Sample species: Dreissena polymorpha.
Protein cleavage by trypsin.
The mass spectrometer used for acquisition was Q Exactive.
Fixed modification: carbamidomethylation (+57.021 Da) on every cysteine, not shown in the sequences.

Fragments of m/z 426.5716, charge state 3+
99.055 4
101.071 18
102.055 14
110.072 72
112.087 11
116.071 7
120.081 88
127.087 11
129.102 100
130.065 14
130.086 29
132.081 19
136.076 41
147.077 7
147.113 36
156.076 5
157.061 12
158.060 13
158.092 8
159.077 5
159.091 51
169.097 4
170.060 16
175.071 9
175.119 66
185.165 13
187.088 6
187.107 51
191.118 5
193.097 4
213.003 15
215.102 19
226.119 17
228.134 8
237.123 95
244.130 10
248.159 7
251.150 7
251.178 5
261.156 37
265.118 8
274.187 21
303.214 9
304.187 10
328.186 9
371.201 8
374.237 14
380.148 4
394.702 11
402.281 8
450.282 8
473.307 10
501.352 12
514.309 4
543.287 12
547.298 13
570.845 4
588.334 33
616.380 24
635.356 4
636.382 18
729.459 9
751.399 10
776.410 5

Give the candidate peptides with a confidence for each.
WSM[Oxidation]KIDVVKR (firm, 99%)

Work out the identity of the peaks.
112.087: imm(R-NH3)
158.092: y1-NH3
159.091: imm(W)
175.119: y1
251.178: y4(2+)
303.214: y2
402.281: y3
501.352: y4
543.287: b9-H2O(2+)
616.380: y5
729.459: y6

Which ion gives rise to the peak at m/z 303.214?
Ion y2 is the peak at m/z 303.214: the last 2 residues (KR), charge 1+.